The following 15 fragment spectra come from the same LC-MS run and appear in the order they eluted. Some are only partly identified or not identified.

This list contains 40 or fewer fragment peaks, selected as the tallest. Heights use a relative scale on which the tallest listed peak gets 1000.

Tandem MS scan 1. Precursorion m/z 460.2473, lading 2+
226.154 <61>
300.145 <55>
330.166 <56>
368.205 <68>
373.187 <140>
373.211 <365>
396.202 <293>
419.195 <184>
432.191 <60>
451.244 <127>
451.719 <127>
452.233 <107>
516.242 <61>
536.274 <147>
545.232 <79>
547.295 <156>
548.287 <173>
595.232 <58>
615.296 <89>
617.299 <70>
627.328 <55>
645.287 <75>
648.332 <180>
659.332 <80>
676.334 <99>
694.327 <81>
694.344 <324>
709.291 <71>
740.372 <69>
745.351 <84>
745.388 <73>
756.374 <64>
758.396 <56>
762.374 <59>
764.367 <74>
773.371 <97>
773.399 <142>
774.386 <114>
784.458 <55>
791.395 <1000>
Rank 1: KPGTYPEK
Match confidence: 98%
Modifications: none; Cleavages seen: 4 of 7; Measured neutral mass: 918.480 Da
Fragment annotation:
ion	m/z
b2	226.154
y3	373.211
y7 2+	396.202
internal-PGTY	419.195
p-H2O 2+	451.244
y4	536.274
b5	547.295
internal-PGTYPE	645.287
y6-H2O	676.334
y6	694.344
y7	791.395

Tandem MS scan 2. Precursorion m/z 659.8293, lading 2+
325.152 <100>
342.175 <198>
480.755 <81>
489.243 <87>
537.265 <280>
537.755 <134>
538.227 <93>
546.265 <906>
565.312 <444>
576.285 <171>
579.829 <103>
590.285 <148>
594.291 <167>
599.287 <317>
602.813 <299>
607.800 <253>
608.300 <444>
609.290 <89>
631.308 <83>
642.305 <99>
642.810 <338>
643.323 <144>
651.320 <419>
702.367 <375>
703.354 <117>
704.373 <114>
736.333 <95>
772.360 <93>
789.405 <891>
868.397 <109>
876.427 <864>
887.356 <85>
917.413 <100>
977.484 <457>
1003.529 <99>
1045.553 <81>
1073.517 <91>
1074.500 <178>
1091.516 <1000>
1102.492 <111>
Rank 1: NLNTSSHNYLR
Match confidence: 99%
Modifications: none; Cleavages seen: 8 of 10; Measured neutral mass: 1317.644 Da
Fragment annotation:
ion	m/z
b3-NH3	325.152
b3	342.175
y8 2+	489.243
y9-H2O 2+	537.265
y9-NH3 2+	537.755
y9 2+	546.265
y4	565.312
y10-NH3 2+	594.291
b6-H2O	599.287
y10 2+	602.813
p-NH3 2+	651.320
y5	702.367
b7-H2O	736.333
y6-NH3	772.360
y6	789.405
b8	868.397
y7	876.427
y8	977.484
y9-H2O	1073.517
y9-NH3	1074.500
y9	1091.516

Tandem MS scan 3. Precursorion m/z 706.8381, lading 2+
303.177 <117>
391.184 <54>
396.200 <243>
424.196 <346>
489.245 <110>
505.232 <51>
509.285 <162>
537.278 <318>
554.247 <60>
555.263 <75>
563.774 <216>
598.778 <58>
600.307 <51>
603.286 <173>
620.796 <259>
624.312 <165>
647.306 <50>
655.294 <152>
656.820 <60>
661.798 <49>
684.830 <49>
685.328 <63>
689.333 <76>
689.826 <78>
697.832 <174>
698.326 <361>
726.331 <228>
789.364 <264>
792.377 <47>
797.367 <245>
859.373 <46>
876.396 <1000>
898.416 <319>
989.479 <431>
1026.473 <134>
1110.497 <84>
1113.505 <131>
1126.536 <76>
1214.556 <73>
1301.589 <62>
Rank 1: TANHISWNADGAR
Match confidence: 99%
Modifications: none; Cleavages seen: 8 of 12; Measured neutral mass: 1411.662 Da
Fragment annotation:
ion	m/z
y3	303.177
a4	396.200
b4	424.196
y5	489.245
a5	509.285
b5	537.278
y10-NH3 2+	555.263
y10 2+	563.774
y6	603.286
y11 2+	620.796
b6	624.312
y12-H2O 2+	647.306
p-H2O 2+	697.832
p-NH3 2+	698.326
y7	789.364
b7-H2O	792.377
y8-NH3	859.373
y8	876.396
y9	989.479
b10	1110.497
y10	1126.536

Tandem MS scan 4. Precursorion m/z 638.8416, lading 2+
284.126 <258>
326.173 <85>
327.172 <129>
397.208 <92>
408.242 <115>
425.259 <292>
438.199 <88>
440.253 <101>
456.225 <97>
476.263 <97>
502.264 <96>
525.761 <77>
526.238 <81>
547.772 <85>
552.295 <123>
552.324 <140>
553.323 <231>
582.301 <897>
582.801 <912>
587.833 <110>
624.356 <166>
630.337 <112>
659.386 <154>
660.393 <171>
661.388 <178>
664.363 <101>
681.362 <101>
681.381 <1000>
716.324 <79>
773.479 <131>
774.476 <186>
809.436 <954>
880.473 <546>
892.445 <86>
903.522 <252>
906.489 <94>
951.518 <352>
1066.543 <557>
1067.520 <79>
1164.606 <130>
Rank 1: LPDAAQGAQHIR
Match confidence: 99%
Modifications: none; Cleavages seen: 9 of 11; Measured neutral mass: 1275.669 Da
Fragment annotation:
ion	m/z
internal-PDA	284.126
b3	326.173
b4	397.208
y3-NH3	408.242
y3	425.259
y9 2+	476.263
y4	553.323
y11 2+	582.301
y11 2+ 13C	582.801
y5	624.356
p-NH3 2+	630.337
y6-NH3	664.363
y6	681.381
y7	809.436
y8	880.473
y9	951.518
y10	1066.543

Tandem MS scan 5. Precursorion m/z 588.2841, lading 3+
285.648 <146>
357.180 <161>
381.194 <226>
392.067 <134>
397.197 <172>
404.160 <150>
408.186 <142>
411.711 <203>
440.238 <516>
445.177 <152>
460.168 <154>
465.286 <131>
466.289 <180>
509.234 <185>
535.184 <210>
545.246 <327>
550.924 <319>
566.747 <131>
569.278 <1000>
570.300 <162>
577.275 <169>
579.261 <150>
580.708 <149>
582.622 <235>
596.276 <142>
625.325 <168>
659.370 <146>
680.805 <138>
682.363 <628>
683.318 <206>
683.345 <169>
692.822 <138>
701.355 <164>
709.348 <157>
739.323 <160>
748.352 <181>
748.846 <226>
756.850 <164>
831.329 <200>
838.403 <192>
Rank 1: IHELESENELEQHR
Match confidence: 90%
Modifications: none; Cleavages seen: 6 of 13; Measured neutral mass: 1761.830 Da
Fragment annotation:
ion	m/z
y6-H2O 2+	397.197
y3	440.238
internal-ESEN	460.168
internal-HELE	509.234
y4	569.278
y5	682.363
y11-H2O 2+	683.318
b6	709.348
y12 2+	756.850
b7	838.403

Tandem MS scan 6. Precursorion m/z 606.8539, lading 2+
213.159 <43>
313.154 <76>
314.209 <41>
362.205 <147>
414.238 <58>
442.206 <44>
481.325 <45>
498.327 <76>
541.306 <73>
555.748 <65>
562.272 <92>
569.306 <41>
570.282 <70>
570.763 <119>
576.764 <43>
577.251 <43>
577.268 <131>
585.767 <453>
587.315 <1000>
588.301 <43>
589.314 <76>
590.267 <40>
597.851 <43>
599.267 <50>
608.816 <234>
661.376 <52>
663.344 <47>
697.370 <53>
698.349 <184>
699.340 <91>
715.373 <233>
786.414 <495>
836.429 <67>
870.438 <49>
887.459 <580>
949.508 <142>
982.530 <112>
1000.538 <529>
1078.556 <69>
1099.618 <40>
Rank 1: LVLTAQPQSQK
Match confidence: 99%
Modifications: none; Cleavages seen: 7 of 10; Measured neutral mass: 1211.693 Da
Fragment annotation:
ion	m/z
b2	213.159
internal-VLT	314.209
y3	362.205
internal-LTAQ	414.238
b5	498.327
y10-H2O 2+	541.306
y5-H2O	569.306
y5-NH3	570.282
y5	587.315
p-H2O 2+	597.851
y6-H2O	697.370
y6-NH3	698.349
y6	715.373
y7	786.414
y8-NH3	870.438
y8	887.459
y9-H2O	982.530
y9	1000.538
y10	1099.618

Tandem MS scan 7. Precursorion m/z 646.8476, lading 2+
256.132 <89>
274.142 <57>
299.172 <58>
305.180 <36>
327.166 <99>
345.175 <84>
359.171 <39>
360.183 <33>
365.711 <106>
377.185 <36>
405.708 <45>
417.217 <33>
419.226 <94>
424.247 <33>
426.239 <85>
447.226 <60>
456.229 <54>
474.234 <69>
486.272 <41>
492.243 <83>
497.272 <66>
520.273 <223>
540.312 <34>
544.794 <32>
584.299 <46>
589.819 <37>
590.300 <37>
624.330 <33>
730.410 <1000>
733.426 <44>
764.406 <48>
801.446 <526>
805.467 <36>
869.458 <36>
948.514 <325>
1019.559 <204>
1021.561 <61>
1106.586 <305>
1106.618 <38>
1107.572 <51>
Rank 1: SVSAFAPITNASK
Match confidence: 99%
Modifications: none; Cleavages seen: 8 of 12; Measured neutral mass: 1291.681 Da
Fragment annotation:
ion	m/z
b3-H2O	256.132
b3	274.142
y3	305.180
b4-H2O	327.166
b4	345.175
y7 2+	365.711
internal-SAFA	377.185
y4	419.226
b5-H2O	474.234
b5	492.243
internal-PITNA	497.272
y5	520.273
y11-H2O 2+	544.794
y7	730.410
y8	801.446
y9	948.514
y10	1019.559
y11	1106.586

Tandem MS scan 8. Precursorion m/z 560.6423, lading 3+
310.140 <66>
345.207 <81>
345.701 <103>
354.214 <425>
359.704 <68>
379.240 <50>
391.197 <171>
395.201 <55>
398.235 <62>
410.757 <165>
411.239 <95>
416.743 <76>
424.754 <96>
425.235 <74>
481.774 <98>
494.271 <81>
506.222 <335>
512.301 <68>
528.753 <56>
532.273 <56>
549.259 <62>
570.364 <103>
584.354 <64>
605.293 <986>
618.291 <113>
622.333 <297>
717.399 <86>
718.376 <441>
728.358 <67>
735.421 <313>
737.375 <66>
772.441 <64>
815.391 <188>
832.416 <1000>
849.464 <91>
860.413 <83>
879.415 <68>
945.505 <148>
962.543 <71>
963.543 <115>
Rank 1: HLKDQIINIVDSER
Match confidence: 99%
Modifications: none; Cleavages seen: 9 of 13; Measured neutral mass: 1678.905 Da
Fragment annotation:
ion	m/z
b6-NH3 2+	359.704
b3	379.240
y3	391.197
b7 2+	424.754
b8 2+	481.774
b4	494.271
y4	506.222
y5	605.293
b5	622.333
b6-H2O	717.399
y6	718.376
b6	735.421
y7-NH3	815.391
y7	832.416
y8	945.505
b8	962.543

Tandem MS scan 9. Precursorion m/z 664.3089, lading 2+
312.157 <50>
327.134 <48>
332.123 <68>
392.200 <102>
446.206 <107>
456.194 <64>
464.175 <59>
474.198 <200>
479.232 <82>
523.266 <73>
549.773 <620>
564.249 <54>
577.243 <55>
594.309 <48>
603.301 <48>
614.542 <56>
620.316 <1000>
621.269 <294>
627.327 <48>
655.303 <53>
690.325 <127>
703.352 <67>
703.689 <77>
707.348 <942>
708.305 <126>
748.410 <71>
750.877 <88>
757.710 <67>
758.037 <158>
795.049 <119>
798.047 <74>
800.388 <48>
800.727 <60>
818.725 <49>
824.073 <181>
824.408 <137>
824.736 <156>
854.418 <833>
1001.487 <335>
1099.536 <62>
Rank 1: GGDPFFSPSNFR
Match confidence: 99%
Modifications: none; Cleavages seen: 6 of 11; Measured neutral mass: 1326.603 Da
Fragment annotation:
ion	m/z
b4	327.134
internal-PFF	392.200
a5	446.206
b5-H2O	456.194
b5	474.198
internal-PFFS	479.232
y4	523.266
y9 2+	549.773
y5	620.316
b6	621.269
p-H2O 2+	655.303
y6-NH3	690.325
y6	707.348
b7	708.305
y7	854.418
y8	1001.487

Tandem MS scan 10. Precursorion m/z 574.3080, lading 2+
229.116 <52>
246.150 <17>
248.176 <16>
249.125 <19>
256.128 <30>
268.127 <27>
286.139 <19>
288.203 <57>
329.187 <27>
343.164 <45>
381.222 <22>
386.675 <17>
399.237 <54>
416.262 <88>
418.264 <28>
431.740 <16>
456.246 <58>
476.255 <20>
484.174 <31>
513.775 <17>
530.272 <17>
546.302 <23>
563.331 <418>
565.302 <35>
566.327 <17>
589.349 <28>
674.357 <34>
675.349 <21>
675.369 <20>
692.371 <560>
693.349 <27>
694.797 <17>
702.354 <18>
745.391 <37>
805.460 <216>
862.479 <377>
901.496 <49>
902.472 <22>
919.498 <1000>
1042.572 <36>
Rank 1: DLGGLEFQIR
Match confidence: 99%
Modifications: none; Cleavages seen: 7 of 9; Measured neutral mass: 1146.601 Da
Fragment annotation:
ion	m/z
b2	229.116
b3-H2O	268.127
b3	286.139
y2	288.203
b4	343.164
y3-NH3	399.237
y3	416.262
y7 2+	431.740
b5	456.246
y4-NH3	546.302
y4	563.331
p-H2O 2+	565.302
y5-H2O	674.357
y5-NH3	675.349
y5	692.371
y6	805.460
y7	862.479
y8-H2O	901.496
y8-NH3	902.472
y8	919.498

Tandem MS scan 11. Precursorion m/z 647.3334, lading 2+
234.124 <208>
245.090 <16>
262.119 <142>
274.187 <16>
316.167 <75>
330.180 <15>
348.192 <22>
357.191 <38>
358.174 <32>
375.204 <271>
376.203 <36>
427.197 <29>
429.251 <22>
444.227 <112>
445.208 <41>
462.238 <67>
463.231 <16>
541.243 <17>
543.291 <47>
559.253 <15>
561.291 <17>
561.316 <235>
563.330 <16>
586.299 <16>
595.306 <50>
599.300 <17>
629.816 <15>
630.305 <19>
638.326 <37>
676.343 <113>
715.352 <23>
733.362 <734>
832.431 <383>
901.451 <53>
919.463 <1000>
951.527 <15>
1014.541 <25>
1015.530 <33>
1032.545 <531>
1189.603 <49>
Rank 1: NFLSVGDWTVR
Match confidence: 99%
Modifications: none; Cleavages seen: 6 of 10; Measured neutral mass: 1292.652 Da
Fragment annotation:
ion	m/z
a2	234.124
b2-NH3	245.090
b2	262.119
y2	274.187
internal-FLS-H2O	330.180
internal-FLS	348.192
b3-H2O	357.191
b3-NH3	358.174
b3	375.204
b4-H2O	444.227
b4-NH3	445.208
b4	462.238
b5-H2O	543.291
y4	561.316
p-H2O 2+	638.326
y5	676.343
b7-H2O	715.352
b7	733.362
y7	832.431
y8-H2O	901.451
y8	919.463
y9-H2O	1014.541
y9-NH3	1015.530
y9	1032.545

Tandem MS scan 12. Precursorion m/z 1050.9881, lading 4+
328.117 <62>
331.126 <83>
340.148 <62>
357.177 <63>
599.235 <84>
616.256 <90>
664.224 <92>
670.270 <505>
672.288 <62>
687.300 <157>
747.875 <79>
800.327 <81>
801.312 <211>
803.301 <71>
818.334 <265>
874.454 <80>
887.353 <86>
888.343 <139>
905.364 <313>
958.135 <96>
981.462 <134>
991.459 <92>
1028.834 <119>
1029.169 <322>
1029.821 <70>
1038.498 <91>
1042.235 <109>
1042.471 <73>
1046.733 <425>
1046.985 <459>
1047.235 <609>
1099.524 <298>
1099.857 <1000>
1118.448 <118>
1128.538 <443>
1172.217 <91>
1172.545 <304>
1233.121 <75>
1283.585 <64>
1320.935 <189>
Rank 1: QLDGSDAMSPDPDYSSAYLILHTDNPSLEGHGHSFTIGR
Match confidence: 90%
Modifications: none; Cleavages seen: 10 of 38; Measured neutral mass: 4199.923 Da
Fragment annotation:
ion	m/z
internal-TDN	331.126
b3-NH3	340.148
b3	357.177
b6-NH3	599.235
b6	616.256
b7-NH3	670.270
b7	687.300
y14 2+	747.875
b8-H2O	800.327
b8-NH3	801.312
b8	818.334
y8	874.454
b9-H2O	887.353
b9-NH3	888.343
b9	905.364
y26 3+	958.135
y18 2+	981.462
y28 3+	1028.834
y28 3+ 13C	1029.169
p-NH3 4+	1046.733
p-NH3 4+ 13C	1046.985
p-NH3 4+ 13C2	1047.235
y30 3+	1099.524
y30 3+ 13C	1099.857
y31 3+	1128.538
y32 3+	1172.217
y32 3+ 13C	1172.545

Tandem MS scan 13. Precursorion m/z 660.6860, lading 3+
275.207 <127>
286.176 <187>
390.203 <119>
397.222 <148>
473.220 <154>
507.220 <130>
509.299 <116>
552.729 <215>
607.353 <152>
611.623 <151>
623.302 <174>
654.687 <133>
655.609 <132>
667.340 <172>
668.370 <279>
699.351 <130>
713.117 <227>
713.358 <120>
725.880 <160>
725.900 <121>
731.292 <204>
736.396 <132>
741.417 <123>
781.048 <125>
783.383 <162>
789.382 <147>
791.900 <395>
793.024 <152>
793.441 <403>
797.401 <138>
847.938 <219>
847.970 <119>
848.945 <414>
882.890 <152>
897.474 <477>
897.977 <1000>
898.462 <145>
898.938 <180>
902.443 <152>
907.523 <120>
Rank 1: SVVLMDWDKIWAFNKK
Match confidence: 90%
Modifications: none; Cleavages seen: 7 of 15; Measured neutral mass: 1979.036 Da
Fragment annotation:
ion	m/z
y2	275.207
b3	286.176
y6 2+	397.222
y8-NH3 2+	509.299
y5	607.353
p-H2O 3+	654.687
y10 2+	668.370
y11 2+	725.880
y6	793.441
y13 2+	847.938
y14 2+	897.474
y14 2+ 13C	897.977

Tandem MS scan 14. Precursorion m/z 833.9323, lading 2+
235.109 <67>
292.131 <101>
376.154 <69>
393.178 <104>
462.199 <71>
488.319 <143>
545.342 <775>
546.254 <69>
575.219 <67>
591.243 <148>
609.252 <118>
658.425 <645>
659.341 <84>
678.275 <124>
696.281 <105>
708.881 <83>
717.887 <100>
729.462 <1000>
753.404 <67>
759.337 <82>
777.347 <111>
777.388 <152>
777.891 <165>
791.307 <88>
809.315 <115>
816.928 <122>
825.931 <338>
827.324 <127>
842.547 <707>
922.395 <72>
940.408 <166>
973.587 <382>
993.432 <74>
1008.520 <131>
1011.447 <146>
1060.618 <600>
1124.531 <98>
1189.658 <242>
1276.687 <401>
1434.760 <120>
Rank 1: LPYDAVNFEVQLMK
Match confidence: 60%
Other candidates: something else (prob. 40%)
Measured neutral mass: 1665.850 Da
Fragment annotation:
ion	m/z
b6	659.341
y13 2+	777.388
y13 2+ 13C	777.891
y8	1008.520

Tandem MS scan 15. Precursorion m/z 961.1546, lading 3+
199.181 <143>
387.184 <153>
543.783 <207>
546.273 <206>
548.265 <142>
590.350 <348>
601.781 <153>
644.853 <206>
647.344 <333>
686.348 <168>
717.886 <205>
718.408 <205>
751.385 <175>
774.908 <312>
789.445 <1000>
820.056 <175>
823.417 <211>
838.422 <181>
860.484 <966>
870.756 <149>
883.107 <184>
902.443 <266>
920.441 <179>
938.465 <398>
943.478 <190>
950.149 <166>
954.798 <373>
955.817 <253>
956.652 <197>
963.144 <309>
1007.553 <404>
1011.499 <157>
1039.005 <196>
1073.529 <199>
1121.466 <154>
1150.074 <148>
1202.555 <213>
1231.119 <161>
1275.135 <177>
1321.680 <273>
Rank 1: AKWDIETVDLFELNEAFAAQSVAVSK
Match confidence: 90%
Modifications: none; Cleavages seen: 10 of 25; Measured neutral mass: 2880.442 Da
Fragment annotation:
ion	m/z
y6	590.350
y14 2+	717.886
y7	718.408
y8	789.445
y9	860.484
b15 2+	902.443
b8	943.478
y10	1007.553
b17 2+	1011.499
b19-H2O 2+	1073.529
b22-NH3 2+	1231.119
b23 2+	1275.135
y13	1321.680

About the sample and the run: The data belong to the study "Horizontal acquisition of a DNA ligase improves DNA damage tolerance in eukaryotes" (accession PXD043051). The sample analysed here came from Adineta vaga. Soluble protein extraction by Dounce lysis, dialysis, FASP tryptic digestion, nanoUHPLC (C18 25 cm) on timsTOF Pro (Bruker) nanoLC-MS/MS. Sample conditions: material: whole animal soluble protein extract. Proteolysis: trypsin. MS instrument: timsTOF Pro.